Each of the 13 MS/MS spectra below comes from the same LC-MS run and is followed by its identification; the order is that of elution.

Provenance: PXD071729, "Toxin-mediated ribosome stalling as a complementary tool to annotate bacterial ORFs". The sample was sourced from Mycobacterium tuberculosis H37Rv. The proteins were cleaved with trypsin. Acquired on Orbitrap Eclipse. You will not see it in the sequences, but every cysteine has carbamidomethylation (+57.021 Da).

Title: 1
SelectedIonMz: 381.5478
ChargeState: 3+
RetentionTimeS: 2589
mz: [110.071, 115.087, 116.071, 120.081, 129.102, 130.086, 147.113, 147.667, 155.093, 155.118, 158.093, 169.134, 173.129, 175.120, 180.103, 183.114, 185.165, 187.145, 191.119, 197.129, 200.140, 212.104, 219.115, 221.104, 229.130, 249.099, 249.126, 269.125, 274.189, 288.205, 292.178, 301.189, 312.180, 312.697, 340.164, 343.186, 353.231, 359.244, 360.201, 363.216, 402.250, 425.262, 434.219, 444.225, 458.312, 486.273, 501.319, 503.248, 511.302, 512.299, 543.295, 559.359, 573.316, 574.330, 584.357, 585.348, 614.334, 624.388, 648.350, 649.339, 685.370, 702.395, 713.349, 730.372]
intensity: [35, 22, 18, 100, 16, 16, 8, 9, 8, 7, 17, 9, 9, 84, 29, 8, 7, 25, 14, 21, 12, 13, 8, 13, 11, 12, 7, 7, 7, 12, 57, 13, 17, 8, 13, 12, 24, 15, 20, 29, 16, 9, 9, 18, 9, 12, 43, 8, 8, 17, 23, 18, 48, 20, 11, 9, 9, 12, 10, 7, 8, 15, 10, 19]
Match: AGTQIVGGVNAR [fairly confident, 90%]
Calculated monoisotopic mass: 1141.6204 Da
Explained intensity: 18%
Bond coverage: 3 of 11
What each peak is: y1-NH3 158.093; y1 175.120; b3-H2O 212.104; y2-NH3 229.130; b4-H2O 340.164; y3 360.201; y6 573.316

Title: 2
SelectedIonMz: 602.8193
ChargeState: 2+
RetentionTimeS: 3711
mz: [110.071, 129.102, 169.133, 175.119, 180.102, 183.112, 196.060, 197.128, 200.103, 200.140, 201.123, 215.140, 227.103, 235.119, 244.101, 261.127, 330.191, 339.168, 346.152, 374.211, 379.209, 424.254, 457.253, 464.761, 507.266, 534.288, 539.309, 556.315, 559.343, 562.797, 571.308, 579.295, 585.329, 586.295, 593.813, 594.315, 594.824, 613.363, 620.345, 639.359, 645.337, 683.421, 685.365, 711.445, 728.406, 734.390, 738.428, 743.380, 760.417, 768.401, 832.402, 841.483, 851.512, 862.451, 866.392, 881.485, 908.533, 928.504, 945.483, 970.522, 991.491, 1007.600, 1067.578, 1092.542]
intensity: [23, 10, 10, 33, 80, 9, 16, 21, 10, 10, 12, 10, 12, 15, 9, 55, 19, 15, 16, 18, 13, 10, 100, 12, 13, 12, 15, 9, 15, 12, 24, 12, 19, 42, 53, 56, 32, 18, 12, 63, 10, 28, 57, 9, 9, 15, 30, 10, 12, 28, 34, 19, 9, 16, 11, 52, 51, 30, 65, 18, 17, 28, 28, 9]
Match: HPELDVIPER [confident, 99%]
Calculated monoisotopic mass: 1203.6248 Da
Explained intensity: 19%
Bond coverage: 6 of 9
What each peak is: imm. H 110.071; y1 175.119; b2 235.119; b3-H2O 346.152; y9(2+) 534.288; parent-H2O(2+) 593.813; parent-NH3(2+) 594.315; y5 613.363; y6 728.406; y7 841.483; y8 970.522; y9 1067.578
Probable co-eluting peptide: LM[+15.9949]LM[+15.9949]VEPGAGR, 2+, precursor 603.31. Ions: b2 261.127; b3 374.211; y5 457.253; y6 586.295; y7 685.365; y8 832.402; y9 945.483

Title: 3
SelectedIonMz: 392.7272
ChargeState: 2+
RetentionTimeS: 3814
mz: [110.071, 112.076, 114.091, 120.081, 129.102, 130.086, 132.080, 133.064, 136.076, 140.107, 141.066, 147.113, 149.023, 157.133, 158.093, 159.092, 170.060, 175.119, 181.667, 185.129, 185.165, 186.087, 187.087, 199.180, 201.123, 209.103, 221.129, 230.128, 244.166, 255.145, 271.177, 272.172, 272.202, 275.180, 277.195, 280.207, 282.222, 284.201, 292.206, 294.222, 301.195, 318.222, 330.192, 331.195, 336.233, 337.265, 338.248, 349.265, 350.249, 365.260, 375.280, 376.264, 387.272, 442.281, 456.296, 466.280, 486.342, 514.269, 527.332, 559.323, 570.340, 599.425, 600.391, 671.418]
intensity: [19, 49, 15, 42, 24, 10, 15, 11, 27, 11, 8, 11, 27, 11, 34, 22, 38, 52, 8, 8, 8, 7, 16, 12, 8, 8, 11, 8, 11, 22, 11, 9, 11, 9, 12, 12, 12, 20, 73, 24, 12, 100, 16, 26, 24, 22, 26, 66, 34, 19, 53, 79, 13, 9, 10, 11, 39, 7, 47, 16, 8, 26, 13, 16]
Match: AWAALPR [fairly confident, 90%]
Calculated monoisotopic mass: 783.4392 Da
Explained intensity: 14%
Bond coverage: 4 of 6
What each peak is: y1-NH3 158.093; imm. W 159.092; y1 175.119; a2 230.128; y2-NH3 255.145; y2 272.172; y4 456.296; y5 527.332

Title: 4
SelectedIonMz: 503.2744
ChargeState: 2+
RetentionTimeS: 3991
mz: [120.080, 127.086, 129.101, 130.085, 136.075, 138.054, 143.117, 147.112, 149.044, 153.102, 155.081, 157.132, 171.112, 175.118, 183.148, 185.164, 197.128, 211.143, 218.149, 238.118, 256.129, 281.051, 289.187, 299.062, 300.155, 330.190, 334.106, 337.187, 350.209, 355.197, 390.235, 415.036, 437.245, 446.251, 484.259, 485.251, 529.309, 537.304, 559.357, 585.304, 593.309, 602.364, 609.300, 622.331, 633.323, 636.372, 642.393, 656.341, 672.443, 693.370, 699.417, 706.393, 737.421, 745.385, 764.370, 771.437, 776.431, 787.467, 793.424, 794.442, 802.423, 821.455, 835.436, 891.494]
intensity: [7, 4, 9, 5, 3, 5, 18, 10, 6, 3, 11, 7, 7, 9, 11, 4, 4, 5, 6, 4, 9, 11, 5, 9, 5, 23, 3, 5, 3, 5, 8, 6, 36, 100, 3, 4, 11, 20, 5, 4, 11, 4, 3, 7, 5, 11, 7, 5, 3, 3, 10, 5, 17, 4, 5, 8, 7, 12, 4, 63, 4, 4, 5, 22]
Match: GIELGTLM[+15.9949]R [fairly confident, 90%]
Calculated monoisotopic mass: 1004.5325 Da
Explained intensity: 14%
Bond coverage: 4 of 8
What each peak is: a2 143.117; b2-H2O 153.102; b2 171.112; y1 175.118; b3 300.155; y5-CH4SO 529.309; y5 593.309; y6-CH4SO 642.393; y6 706.393; y7-CH4SO 771.437; y7 835.436
Probable co-eluting peptide: LPGTVFTAAK, 2+, precursor 502.79. Ions: y1 147.112; b2 211.143; y2 218.149; y3 289.187; y4 390.235; y5 537.304; y6 636.372; y7 737.421; y8 794.442; y9 891.494

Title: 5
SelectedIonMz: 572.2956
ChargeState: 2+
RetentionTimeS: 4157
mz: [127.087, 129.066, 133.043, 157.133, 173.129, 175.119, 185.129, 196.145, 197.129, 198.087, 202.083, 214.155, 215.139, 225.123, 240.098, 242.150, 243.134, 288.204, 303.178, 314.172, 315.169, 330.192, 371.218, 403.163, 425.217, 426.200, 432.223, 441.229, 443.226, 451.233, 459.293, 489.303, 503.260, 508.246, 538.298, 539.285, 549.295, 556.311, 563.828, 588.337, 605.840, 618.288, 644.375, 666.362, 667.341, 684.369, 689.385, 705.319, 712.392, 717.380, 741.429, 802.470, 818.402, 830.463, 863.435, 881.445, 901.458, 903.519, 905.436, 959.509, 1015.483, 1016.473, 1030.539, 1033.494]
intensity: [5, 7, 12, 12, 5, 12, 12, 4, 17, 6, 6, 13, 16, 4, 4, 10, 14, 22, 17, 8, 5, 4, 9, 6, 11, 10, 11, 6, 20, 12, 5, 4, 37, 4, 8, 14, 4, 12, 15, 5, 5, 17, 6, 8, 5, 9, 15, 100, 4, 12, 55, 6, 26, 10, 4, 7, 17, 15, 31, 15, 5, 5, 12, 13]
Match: LECPAGLDLR [confident, 99%]
Calculated monoisotopic mass: 1142.5754 Da
Explained intensity: 24%
Bond coverage: 5 of 9
What each peak is: imm. C(cam) 133.043; y1 175.119; a2 215.139; b2-H2O 225.123; b2 243.134; y2 288.204; y7(2+) 371.218; b3 403.163; y8(2+) 451.233; y5-NH3 556.311; y6 644.375; y7 741.429; y8 901.458
Probable co-eluting peptide: QISNLQQSISDAEQR, 3+, precursor 572.96. Ions: b2 242.150; y2 303.178; y3 432.223; b4 443.226; y4 503.260; y5 618.288; b6 684.369; y6 705.319; y7 818.402; y8 905.436; y9 1033.494

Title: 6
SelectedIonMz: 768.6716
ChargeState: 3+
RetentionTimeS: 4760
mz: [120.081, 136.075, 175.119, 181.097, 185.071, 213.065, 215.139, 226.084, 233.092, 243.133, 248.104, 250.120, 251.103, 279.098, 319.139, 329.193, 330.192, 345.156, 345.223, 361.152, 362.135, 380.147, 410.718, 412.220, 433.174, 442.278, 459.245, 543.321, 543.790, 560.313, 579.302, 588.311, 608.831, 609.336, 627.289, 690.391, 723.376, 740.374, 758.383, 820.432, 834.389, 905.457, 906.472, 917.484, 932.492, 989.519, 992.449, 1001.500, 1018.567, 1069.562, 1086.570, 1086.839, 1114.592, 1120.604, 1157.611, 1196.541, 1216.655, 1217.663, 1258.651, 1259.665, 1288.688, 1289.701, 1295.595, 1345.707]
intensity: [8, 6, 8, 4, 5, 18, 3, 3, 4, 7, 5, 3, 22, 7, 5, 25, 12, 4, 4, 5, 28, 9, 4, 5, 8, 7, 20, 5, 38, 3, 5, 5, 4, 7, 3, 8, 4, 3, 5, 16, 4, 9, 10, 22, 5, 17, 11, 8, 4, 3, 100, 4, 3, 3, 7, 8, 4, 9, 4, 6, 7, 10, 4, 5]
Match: AGFSFTSCNDQGDPPYQGTVR [fairly confident, 90%]
Calculated monoisotopic mass: 2302.9913 Da
Explained intensity: 16%
Bond coverage: 5 of 20
What each peak is: imm. F 120.081; imm. Y 136.075; y1 175.119; b4-H2O 345.156; y7(2+) 410.718; y8(2+) 459.245; y5 560.313; y6 723.376; y7 820.432; y8 917.484

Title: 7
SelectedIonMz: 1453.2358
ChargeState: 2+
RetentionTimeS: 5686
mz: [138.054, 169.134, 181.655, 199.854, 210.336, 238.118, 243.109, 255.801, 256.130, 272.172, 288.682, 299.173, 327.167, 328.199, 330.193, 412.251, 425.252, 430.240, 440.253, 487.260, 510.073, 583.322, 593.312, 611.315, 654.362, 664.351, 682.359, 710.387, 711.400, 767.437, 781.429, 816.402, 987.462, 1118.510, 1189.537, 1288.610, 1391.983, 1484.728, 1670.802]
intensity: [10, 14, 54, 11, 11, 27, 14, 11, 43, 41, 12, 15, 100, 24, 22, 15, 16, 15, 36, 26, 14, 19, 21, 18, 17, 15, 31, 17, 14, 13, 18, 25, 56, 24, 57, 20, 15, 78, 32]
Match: GAGGLPSAAIGGGVAVGEPVVAMGNSGGQGGTPR [fairly confident, 90%]
Calculated monoisotopic mass: 2904.4512 Da
Explained intensity: 70%
Bond coverage: 13 of 33
What each peak is: internal PSA-H2O 238.118; b4 243.109; internal PSA 256.130; y2 272.172; internal AGGL 299.173; internal PSAA 327.167; y4 430.240; internal PSAAI 440.253; y5 487.260; a8 583.322; b8-H2O 593.312; b8 611.315; a9 654.362; b9 682.359; y9 816.402; y11 987.462; y12 1118.510; y13 1189.537; y14 1288.610; y16 1484.728; y18 1670.802

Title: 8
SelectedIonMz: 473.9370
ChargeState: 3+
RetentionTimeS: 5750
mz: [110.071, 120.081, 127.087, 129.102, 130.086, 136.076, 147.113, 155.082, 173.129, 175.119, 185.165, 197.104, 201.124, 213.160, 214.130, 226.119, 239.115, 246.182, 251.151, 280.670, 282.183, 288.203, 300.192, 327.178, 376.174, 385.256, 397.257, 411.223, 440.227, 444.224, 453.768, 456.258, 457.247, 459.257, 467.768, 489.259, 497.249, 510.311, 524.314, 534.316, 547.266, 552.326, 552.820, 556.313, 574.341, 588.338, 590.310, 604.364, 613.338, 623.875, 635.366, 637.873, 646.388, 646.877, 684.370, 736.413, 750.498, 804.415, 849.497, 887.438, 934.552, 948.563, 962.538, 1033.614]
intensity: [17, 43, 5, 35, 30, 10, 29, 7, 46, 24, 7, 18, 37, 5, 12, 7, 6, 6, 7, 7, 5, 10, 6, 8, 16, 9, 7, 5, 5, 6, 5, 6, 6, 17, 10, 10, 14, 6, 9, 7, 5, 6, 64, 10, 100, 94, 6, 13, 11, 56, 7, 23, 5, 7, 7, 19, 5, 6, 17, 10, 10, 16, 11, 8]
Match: DGVTVVLTTHHLK [confident, 99%]
Calculated monoisotopic mass: 1418.7882 Da
Explained intensity: 19%
Bond coverage: 8 of 12
What each peak is: imm. H 110.071; y1-H2O 129.102; y1-NH3 130.086; y1 147.113; y3 397.257; y9(2+) 524.314; y4 534.316; y5 635.366; y6 736.413; y7 849.497; y8 948.563

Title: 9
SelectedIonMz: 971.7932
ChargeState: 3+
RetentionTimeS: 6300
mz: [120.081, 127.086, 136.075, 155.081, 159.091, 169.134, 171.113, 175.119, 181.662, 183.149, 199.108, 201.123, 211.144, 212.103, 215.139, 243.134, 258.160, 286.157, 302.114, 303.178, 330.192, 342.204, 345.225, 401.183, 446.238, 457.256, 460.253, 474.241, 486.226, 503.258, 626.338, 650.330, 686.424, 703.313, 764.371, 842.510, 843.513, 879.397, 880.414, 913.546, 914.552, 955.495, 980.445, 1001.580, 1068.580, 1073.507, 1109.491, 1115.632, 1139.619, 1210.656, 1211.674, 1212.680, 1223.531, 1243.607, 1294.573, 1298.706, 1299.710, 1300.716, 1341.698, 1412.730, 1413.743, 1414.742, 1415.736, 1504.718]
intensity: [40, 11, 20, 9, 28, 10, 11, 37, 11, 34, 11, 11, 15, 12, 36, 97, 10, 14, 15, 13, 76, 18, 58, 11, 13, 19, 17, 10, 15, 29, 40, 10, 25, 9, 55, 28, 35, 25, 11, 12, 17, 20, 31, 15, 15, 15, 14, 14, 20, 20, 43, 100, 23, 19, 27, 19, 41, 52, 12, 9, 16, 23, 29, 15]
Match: YESLGGPVSSDLGFPIANETDGGFGPSSR [fairly confident, 90%]
Calculated monoisotopic mass: 2912.3464 Da
Explained intensity: 23%
Bond coverage: 11 of 28
What each peak is: imm. F 120.081; imm. Y 136.075; y1 175.119; internal GGP 212.103; y4 446.238; y5-NH3 486.226; y5 503.258; y6 650.330; y8 764.371; y9 879.397; y10 980.445; y11 1109.491; y12 1223.531; y13 1294.573; y15 1504.718
Probable co-eluting peptide: LEVWDSPNSAGVIIDAVR, 2+, precursor 971.01. Ions: b2 243.134; b3 342.204; y3 345.225; y4 460.253; y6 686.424; y8 842.510; y9 913.546; y12 1211.674; y13 1298.706; y14 1413.743

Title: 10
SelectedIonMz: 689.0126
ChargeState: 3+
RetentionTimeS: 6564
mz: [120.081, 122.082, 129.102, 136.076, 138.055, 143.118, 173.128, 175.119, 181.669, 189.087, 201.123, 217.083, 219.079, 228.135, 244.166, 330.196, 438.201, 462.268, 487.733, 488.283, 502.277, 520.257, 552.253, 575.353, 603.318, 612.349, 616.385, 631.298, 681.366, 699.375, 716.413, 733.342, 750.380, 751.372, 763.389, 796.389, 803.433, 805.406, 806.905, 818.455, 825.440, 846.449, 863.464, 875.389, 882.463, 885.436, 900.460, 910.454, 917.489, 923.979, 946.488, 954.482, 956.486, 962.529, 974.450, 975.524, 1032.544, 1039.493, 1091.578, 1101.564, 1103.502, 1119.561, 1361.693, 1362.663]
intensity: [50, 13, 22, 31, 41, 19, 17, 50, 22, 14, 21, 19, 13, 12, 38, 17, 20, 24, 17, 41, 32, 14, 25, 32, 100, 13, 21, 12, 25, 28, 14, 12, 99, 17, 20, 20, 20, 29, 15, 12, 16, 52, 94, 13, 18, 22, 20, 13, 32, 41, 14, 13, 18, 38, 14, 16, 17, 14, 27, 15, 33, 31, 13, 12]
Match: AM[+15.9949]ATRPACVEVLFDELAR [confident, 99%]
Calculated monoisotopic mass: 2064.0132 Da
Explained intensity: 43%
Bond coverage: 9 of 17
What each peak is: imm. F 120.081; y1 175.119; b2 219.079; b8(2+) 438.201; b9(2+) 487.733; y4 488.283; b10(2+) 552.253; y5 603.318; y6 750.380; y13-NH3(2+) 751.372; y7 863.464; b8 875.389; b9-CH4SO 910.454; y16(2+) 923.979; y8 962.529; b9 974.450; y9 1091.578; b10 1103.502

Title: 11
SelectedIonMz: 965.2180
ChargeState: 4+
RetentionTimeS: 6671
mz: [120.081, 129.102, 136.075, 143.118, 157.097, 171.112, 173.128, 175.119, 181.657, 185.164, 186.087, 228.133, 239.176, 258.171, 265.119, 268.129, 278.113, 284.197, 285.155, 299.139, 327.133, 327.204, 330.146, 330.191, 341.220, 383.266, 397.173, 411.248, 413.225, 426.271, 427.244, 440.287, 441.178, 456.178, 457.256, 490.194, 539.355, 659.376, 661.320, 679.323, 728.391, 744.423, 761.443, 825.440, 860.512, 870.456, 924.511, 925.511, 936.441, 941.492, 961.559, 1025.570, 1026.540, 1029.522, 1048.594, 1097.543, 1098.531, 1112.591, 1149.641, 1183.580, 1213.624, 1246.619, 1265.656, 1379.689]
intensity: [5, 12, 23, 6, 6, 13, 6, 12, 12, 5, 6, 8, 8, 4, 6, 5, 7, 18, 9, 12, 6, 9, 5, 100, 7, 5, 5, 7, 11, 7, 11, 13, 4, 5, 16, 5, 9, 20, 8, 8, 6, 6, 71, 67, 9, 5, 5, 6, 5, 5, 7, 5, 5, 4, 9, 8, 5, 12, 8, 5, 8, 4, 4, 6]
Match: VAIVGVGNCASSLVQGVEYYYNADDTSTVPGLM[+15.9949]HVR [fairly confident, 90%]
Calculated monoisotopic mass: 3856.8400 Da
Explained intensity: 53%
Bond coverage: 15 of 35
What each peak is: imm. Y 136.075; a2 143.118; b2 171.112; y1 175.119; b3 284.197; internal VQG 285.155; internal LVQ 341.220; b4 383.266; y3 411.248; y7(2+) 413.225; b5 440.287; internal YYN 441.178; internal EYY 456.178; b6 539.355; y6 728.391; y7-CH4SO 761.443; y7 825.440; y8-CH4SO 860.512; b9 870.456; y8 924.511; y8 M+1 925.511; b10 941.492; y9-CH4SO 961.559; y9 1025.570; y10-CH4SO 1048.594; b12-H2O 1097.543; b12-NH3 1098.531; y10 1112.591; y11-CH4SO 1149.641; y11 1213.624; y13-CH4SO 1379.689

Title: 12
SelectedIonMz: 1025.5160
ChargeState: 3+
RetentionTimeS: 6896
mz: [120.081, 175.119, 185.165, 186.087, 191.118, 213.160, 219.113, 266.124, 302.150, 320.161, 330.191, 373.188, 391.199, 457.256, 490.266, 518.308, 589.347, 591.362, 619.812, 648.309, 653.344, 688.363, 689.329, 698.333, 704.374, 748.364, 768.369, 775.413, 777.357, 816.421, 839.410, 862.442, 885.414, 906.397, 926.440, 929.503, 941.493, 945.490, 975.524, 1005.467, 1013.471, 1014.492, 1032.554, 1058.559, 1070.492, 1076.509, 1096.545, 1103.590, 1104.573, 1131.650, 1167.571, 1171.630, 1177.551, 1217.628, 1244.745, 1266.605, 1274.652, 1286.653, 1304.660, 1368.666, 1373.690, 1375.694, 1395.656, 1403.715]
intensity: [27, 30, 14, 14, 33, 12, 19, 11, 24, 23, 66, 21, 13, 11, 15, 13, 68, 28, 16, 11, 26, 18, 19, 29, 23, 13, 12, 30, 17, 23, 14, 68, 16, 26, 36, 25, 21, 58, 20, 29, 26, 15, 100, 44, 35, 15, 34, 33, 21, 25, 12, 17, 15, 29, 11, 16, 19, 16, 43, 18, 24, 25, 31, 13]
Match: AFTAVEEHQGPVEVLVSNAGLSADAFLM[+15.9949]R [confident, 99%]
Calculated monoisotopic mass: 3073.5179 Da
Explained intensity: 59%
Bond coverage: 17 of 28
What each peak is: imm. F 120.081; y1 175.119; a2 191.118; b2 219.113; b3-H2O 302.150; b3 320.161; b4-H2O 373.188; b4 391.199; b5 490.266; y4-CH4SO 518.308; y5-CH4SO 589.347; y5 653.344; b13-H2O(2+) 689.329; b13(2+) 698.333; y6-CH4SO 704.374; y6 768.369; y7-CH4SO 775.413; y7 839.410; y8-CH4SO 862.442; b8 885.414; y8 926.440; y9-CH4SO 975.524; b9 1013.471; y10-CH4SO 1032.554; b10 1070.492; y10 1096.545; y11-CH4SO 1103.590; y11 1167.571; y12-CH4SO 1217.628; b12 1266.605; y13-CH4SO 1304.660; y13 1368.666; b13 1395.656

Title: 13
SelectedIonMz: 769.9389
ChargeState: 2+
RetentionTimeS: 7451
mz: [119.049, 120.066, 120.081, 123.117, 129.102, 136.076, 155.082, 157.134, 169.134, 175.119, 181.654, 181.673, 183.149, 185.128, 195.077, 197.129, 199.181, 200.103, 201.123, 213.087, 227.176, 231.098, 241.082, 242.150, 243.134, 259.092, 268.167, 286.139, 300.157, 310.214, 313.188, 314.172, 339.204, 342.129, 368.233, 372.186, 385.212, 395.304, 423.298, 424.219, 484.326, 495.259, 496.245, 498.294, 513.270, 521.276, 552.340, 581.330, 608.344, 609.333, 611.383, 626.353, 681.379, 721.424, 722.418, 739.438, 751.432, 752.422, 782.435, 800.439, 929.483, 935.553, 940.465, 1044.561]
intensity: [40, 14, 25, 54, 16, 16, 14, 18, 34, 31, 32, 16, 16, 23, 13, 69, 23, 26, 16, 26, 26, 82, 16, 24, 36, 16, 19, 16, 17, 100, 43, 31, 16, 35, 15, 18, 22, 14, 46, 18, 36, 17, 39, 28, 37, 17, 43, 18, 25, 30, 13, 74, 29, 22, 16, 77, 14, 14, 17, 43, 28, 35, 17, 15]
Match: QALEALIPVLLEET [confident, 99%]
Calculated monoisotopic mass: 1537.8603 Da
Explained intensity: 48%
Bond coverage: 7 of 13
What each peak is: y1 120.066; b2 200.103; y2-H2O 231.098; internal IPV 310.214; b3 313.188; internal ALE 314.172; internal ALEA 385.212; internal LIPV 423.298; b4-H2O 424.219; b5-H2O 495.259; b5-NH3 496.245; b5 513.270; internal PVLLE 552.340; b6-H2O 608.344; b6-NH3 609.333; b6 626.353; internal PVLLEE 681.379; b7-H2O 721.424; b7-NH3 722.418; b7 739.438; y7-H2O 782.435; y7 800.439; b9 935.553